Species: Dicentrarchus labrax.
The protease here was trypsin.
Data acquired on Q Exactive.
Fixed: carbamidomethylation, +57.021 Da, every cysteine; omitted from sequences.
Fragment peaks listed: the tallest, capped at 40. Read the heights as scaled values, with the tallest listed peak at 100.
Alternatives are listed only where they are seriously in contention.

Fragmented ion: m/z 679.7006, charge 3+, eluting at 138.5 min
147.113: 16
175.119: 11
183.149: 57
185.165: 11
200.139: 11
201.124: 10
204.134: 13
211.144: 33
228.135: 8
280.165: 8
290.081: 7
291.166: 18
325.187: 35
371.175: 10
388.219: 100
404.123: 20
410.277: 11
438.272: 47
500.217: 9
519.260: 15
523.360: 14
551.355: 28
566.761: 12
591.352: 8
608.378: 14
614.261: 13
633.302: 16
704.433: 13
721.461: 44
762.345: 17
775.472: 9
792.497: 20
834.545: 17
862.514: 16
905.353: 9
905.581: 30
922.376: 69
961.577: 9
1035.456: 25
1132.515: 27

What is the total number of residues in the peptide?
Peptide length = 19 residues.

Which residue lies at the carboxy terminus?
It is lysine (K).

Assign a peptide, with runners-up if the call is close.
#1 LPINIIGLAPLCENMPSGK (98%)

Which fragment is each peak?
147.11 (y1), 183.15 (a2), 200.14 (internal IN-28), 204.13 (y2), 211.14 (b2), 228.14 (internal IN), 290.08 (internal CE), 291.17 (y3), 325.19 (internal PIN), 371.18 (internal PLC), 388.22 (y4), 404.12 (internal CEN), 410.28 (a4), 438.27 (b4), 500.22 (internal PLCE), 519.26 (y5), 523.36 (a5), 551.36 (b5), 566.76 (y10^2+), 608.38 (internal PINIIG), 614.26 (internal PLCEN), 633.30 (y6), 704.43 (b7-17), 721.46 (b7), 762.35 (y7), 834.55 (b8), 905.35 (y8-17), 905.58 (b9), 922.38 (y8), 1035.46 (y9), 1132.52 (y10)

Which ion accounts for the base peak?
m/z 388.219 represents y4, namely the last 4 residues (PSGK), charge 1+.

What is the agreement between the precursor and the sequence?
By calculation the m/z is 679.7006, which means an error of +0.1 ppm.